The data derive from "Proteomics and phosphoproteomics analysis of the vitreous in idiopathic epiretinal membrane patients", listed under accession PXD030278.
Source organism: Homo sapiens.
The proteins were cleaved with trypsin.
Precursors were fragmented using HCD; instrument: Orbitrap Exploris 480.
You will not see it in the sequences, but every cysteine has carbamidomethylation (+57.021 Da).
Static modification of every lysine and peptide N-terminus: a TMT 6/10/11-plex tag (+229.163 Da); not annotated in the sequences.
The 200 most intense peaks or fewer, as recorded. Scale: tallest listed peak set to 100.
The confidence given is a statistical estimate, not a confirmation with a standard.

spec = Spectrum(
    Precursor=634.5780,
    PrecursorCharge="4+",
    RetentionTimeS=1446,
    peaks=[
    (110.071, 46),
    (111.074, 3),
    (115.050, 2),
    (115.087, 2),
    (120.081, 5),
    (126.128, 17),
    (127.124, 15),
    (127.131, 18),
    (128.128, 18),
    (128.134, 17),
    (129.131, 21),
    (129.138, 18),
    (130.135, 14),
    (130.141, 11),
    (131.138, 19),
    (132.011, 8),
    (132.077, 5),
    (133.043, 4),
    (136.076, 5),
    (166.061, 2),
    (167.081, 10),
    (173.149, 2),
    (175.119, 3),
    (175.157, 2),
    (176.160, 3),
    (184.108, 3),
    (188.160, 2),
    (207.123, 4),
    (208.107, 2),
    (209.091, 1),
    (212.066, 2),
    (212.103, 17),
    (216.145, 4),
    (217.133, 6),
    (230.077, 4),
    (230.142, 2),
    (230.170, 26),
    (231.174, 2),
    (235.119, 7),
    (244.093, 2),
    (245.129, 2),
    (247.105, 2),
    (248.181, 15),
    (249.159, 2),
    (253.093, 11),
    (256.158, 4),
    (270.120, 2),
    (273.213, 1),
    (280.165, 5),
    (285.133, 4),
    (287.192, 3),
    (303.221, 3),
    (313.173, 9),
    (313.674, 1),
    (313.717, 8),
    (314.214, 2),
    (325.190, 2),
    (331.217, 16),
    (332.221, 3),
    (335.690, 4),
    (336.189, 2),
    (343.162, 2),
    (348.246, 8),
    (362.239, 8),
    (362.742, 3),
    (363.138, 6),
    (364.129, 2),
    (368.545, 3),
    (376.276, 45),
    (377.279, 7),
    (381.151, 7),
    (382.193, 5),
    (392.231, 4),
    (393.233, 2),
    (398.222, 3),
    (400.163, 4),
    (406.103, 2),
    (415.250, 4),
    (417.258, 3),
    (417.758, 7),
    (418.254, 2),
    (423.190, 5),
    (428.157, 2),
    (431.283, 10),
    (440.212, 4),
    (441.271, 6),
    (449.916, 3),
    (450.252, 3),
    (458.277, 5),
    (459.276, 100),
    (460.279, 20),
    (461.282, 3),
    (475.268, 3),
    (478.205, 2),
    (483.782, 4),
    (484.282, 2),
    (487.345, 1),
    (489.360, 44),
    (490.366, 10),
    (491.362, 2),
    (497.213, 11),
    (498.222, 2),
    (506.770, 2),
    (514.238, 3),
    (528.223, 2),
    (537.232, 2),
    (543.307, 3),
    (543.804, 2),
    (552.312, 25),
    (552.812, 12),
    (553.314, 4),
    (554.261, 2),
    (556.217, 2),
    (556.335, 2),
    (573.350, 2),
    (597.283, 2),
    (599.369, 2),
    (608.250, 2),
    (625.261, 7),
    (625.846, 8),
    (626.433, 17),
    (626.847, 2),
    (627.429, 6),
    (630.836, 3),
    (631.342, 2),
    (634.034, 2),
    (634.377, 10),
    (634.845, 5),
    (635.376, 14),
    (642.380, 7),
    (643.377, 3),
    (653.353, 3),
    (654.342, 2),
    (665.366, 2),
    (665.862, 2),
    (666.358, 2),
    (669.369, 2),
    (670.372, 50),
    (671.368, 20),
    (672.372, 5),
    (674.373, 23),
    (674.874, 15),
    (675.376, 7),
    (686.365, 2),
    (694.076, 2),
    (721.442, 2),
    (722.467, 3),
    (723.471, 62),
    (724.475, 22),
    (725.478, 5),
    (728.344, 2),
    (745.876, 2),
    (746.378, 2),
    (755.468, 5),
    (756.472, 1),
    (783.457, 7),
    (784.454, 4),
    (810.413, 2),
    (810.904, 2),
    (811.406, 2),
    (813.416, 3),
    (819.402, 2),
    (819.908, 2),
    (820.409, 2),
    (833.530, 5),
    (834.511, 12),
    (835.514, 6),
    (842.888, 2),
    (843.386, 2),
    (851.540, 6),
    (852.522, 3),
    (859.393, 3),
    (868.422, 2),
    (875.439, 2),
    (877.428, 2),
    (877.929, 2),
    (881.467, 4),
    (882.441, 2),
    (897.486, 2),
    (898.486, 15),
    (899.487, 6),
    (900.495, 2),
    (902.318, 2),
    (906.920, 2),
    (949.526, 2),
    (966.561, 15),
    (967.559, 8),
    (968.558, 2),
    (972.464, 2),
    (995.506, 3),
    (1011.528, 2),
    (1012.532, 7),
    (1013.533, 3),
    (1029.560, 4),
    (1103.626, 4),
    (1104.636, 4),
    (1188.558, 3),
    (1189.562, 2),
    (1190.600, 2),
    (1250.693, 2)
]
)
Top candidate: no confident match
Observed mass: 2534.283 Da